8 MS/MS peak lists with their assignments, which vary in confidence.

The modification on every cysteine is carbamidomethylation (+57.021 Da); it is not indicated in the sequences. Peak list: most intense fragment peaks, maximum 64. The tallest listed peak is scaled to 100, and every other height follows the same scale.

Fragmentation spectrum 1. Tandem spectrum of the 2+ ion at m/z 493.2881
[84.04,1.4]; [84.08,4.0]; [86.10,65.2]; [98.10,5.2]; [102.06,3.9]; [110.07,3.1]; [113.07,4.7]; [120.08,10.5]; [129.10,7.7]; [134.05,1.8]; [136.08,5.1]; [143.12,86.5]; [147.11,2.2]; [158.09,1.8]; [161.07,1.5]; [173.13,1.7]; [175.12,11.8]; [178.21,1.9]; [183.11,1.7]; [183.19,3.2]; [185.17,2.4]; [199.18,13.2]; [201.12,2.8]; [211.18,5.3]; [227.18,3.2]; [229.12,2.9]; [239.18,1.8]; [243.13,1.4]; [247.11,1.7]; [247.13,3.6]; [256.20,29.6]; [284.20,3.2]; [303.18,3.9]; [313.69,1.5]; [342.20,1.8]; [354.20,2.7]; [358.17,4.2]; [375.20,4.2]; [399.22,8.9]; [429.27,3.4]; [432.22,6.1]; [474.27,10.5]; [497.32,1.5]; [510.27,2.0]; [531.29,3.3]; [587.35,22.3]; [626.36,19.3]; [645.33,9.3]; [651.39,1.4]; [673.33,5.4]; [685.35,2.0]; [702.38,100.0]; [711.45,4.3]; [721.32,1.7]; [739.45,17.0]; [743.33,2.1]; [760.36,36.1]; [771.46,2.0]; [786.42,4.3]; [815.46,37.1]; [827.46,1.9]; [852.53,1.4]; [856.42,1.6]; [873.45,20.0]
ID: not identified

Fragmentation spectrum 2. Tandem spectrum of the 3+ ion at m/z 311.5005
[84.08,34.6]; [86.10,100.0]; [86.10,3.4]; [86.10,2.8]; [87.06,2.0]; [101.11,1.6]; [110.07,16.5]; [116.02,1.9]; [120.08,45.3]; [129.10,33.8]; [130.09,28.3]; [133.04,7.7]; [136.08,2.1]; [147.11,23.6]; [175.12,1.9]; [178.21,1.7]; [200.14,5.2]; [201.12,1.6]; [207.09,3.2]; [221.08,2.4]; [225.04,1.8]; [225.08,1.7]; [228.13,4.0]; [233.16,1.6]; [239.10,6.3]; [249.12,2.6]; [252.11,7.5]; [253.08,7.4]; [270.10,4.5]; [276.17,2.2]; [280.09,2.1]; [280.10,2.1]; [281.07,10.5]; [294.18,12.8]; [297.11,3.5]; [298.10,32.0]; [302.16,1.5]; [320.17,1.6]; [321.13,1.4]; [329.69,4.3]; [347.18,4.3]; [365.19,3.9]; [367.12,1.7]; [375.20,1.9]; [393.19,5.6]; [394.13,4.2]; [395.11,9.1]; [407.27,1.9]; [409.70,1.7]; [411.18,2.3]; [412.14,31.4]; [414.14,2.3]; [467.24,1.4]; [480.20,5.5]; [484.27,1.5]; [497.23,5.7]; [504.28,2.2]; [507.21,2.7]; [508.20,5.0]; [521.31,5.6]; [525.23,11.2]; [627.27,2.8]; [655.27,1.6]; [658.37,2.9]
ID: ICHNLFK via the M+1 peak - confident, 99%
Annotated peaks:
- imm. L/I, 86.10
- imm. F, 120.08
- imm. K-NH3, 84.08
- y1-H2O, 129.10
- int CH, 298.10
- int CHN, 412.14
- y1-NH3, 130.09
- y1, 147.11
- imm. H, 110.07
- y2, 294.18
- b4, 525.23
- imm. C(cam), 133.04
- int HN, 252.11
- a4, 497.23
- b6++, 393.19
- y4, 521.31
- int NL-CO, 200.14
- b4-NH3, 508.20
- int CH-CO, 270.10
- y5++, 329.69
- int NL, 228.13
- int HNL, 365.19
- y5, 658.37
- b4-H2O, 507.21
- b3, 411.18
- y2-H2O, 276.17
- y4-NH3, 504.28
- imm. N, 87.06
- int NLF, 375.20
- y3, 407.27
- y6++, 409.70
- imm. K, 101.11

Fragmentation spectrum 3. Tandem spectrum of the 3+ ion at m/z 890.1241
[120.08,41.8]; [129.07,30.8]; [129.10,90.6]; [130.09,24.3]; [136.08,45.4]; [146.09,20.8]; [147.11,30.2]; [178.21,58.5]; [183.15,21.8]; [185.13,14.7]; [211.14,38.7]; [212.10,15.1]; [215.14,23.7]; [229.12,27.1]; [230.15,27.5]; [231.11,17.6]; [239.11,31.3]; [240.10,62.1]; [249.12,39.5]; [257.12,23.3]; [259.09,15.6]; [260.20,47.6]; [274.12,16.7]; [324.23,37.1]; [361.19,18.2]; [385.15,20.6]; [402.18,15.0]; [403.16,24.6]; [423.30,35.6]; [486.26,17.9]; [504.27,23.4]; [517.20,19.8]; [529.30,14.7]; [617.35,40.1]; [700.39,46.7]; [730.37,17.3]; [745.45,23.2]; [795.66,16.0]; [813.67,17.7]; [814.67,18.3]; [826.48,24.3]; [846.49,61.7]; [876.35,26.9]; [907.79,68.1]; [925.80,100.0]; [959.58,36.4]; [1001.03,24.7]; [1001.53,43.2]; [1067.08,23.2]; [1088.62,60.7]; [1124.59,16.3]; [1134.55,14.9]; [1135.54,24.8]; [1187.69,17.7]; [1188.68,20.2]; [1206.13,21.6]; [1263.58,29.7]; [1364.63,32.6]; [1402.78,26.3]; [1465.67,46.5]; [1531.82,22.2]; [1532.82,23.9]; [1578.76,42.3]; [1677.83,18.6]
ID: no confident match

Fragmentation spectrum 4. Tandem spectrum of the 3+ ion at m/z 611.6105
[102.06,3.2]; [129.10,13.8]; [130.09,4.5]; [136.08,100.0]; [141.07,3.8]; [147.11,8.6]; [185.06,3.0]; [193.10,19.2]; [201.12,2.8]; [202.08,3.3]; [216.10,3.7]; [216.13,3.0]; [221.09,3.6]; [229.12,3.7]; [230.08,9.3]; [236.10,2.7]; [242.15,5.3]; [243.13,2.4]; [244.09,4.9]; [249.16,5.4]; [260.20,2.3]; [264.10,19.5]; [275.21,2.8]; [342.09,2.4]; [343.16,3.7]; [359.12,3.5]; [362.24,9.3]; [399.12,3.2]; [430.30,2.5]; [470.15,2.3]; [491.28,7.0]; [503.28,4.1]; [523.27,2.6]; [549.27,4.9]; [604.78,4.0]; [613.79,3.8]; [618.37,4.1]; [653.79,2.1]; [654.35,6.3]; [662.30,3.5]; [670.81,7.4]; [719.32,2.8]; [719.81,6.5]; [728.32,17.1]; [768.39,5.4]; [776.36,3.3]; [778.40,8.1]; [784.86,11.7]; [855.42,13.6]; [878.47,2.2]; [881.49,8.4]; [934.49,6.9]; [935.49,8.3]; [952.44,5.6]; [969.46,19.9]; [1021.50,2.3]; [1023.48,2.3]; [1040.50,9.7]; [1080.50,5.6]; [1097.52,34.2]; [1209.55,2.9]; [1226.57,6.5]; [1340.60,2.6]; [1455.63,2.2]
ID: (+42.01)-GYLDNEGANSNYESKK via the M+2 peak - confident, 99%
Annotated peaks:
- imm. Y, 136.08
- y10, 1097.52
- y8, 969.46
- y13++, 728.32
- y1-H2O, 129.10
- y7, 855.42
- y14++, 784.86
- y9, 1040.50
- int DN, 230.08
- y3, 362.24
- y1, 147.11
- y12++, 670.81
- y4, 491.28
- y13-NH3++, 719.81
- y11, 1226.57
- y5, 654.35
- y8-NH3, 952.44
- y10-NH3, 1080.50
- y6, 768.39
- int NE, 244.09
- y10++, 549.27
- y1-NH3, 130.09
- y11-H2O++, 604.78
- y11++, 613.79
- int NE-CO, 216.10
- int LD, 229.12
- int LDN, 343.16
- int DNE, 359.12
- y12-NH3++, 662.30
- y14-NH3++, 776.36
- int NS, 202.08
- imm. E, 102.06
- int SK, 216.13
- int LD-CO, 201.12
- y13-H2O++, 719.32
- y2, 275.21
- y12, 1340.60
- y9-NH3, 1023.48
- y13, 1455.63

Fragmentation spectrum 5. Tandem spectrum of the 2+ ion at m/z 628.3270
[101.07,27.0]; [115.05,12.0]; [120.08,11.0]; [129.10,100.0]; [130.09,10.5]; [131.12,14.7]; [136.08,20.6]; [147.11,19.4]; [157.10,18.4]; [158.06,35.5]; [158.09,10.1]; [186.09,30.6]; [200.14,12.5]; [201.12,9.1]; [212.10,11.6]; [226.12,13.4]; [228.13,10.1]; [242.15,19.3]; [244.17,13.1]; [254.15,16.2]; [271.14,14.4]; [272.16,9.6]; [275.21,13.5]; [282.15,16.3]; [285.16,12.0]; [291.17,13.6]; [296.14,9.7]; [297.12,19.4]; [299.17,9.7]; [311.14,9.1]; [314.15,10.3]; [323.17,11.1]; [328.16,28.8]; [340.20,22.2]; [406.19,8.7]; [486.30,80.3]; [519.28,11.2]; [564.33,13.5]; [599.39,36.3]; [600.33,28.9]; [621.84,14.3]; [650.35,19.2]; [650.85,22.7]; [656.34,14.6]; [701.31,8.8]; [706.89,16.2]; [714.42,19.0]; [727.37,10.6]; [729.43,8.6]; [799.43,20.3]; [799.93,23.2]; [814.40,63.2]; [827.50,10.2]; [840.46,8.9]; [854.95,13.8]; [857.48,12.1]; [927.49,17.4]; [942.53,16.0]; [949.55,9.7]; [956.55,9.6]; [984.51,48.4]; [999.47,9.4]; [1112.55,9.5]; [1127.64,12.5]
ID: not identified

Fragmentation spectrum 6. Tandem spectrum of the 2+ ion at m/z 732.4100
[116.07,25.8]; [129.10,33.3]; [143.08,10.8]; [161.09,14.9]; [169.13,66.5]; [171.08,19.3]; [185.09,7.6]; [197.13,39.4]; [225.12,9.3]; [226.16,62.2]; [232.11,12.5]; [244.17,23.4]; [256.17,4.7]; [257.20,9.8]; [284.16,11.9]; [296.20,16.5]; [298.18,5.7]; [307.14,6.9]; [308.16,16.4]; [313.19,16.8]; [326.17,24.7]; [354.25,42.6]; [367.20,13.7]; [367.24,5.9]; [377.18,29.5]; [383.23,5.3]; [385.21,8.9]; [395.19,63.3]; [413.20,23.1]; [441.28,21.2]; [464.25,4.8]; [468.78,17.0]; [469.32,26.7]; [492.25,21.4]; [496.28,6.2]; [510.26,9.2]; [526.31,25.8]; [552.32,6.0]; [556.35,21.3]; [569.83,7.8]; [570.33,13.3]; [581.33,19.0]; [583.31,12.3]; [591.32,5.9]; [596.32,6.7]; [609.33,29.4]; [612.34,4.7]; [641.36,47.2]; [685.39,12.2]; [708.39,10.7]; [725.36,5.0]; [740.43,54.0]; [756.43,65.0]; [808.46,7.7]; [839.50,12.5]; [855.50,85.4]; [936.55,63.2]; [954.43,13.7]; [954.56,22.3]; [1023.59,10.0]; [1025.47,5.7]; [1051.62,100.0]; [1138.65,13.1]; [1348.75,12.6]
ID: (-18.01)-ELTSPVVAESPKKP - confident, 99%
Species: Borreliella burgdorferi
Annotated peaks:
- y10, 1051.62
- y8, 855.50
- y7, 756.43
- b4-H2O, 395.19
- y9-H2O, 936.55
- y2-H2O, 226.16
- y3-H2O, 354.25
- a2, 197.13
- b6, 609.33
- y4, 469.32
- y1, 116.07
- y10++, 526.31
- b3, 326.17
- y2, 244.17
- b4, 413.20
- y9, 954.56
- b5-H2O, 492.25
- y5, 556.35
- int SPKK, 441.28
- a6, 581.33
- y9-H2O++, 468.78
- int SPK, 313.19
- int PVV, 296.20
- b3-H2O, 308.16
- y11, 1138.65
- b13, 1348.75
- int PVVAES, 583.31
- y6, 685.39
- int SPV, 284.16
- b7, 708.39
- int KK, 257.20
- b2, 225.12
- b5, 510.26
- a4, 385.21
- y11++, 569.83
- int SP, 185.09
- int PVVAE, 496.28
- int PVVA, 367.24
- b6-H2O, 591.32
- a3, 298.18
- int SPVV, 383.23

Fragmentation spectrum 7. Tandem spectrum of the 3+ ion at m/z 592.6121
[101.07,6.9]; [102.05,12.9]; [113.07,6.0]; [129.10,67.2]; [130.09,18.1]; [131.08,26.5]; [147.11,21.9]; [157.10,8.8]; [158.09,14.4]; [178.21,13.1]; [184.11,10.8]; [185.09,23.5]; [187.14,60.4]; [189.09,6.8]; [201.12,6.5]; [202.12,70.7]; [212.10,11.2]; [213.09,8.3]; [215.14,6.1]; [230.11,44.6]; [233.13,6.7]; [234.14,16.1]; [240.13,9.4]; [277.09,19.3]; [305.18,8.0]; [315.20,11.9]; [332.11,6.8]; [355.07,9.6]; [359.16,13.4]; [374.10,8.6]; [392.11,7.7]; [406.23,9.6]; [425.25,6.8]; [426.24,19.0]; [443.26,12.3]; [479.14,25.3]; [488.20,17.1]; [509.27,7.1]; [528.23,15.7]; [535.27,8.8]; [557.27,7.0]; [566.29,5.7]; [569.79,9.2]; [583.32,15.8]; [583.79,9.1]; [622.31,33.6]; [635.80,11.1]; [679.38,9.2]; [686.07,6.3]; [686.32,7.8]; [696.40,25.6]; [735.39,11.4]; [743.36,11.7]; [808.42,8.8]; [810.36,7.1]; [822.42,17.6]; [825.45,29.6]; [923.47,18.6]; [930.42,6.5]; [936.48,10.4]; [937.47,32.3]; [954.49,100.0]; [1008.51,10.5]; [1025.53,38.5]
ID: (+42.01)-TM(+15.99)MSSEKTSLSETASK - possible, 50%; else (+42.01)-TMM(+15.99)SSEKTSLSETASK - unlikely, 35%
The site of the modification is ambiguous.
Annotated peaks (best match):
- y1-H2O, 129.10
- y6, 622.31
- y1, 147.11
- y9, 923.47
- y1-NH3, 130.09
- y8, 822.42
- y2, 234.14
- imm. E, 102.05
- y14++, 743.36
- y7, 735.39
- y4, 406.23
- y5, 535.27
- y3, 305.18

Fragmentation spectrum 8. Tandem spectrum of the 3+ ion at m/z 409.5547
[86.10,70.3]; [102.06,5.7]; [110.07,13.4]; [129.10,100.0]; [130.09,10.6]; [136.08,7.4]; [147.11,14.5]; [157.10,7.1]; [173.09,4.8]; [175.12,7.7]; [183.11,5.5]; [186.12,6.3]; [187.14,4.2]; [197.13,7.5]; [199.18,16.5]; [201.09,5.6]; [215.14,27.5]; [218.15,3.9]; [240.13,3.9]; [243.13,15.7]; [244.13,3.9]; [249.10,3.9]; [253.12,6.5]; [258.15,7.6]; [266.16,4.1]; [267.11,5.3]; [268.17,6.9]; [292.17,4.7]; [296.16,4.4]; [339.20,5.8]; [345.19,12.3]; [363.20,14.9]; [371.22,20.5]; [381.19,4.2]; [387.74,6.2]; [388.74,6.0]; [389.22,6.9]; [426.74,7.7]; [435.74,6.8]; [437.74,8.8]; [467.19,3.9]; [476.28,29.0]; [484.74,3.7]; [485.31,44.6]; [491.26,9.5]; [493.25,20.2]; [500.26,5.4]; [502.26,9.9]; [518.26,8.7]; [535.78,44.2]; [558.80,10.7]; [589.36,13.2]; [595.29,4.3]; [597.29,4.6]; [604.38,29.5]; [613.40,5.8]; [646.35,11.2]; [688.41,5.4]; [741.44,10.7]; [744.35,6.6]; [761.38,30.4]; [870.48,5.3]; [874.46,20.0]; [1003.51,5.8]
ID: (+42.01)-IAEEHKISTR via the M+1 peak - probable, 90%
Annotated peaks:
- imm. L/I, 86.10
- y9++, 535.78
- y5, 604.38
- y4, 476.28
- y6++, 371.22
- y3, 363.20
- imm. H, 110.07
- y3-H2O, 345.19
- y6, 741.44
- y8-H2O++, 491.26
- y7-H2O++, 426.74
- y1, 175.12
- y7++, 435.74
- imm. E, 102.06
- y8++, 500.26
- y7, 870.48
- int AEEH, 467.19

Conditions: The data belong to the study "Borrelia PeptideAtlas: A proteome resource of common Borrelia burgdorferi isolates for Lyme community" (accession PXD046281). The sample comes from Borreliella burgdorferi.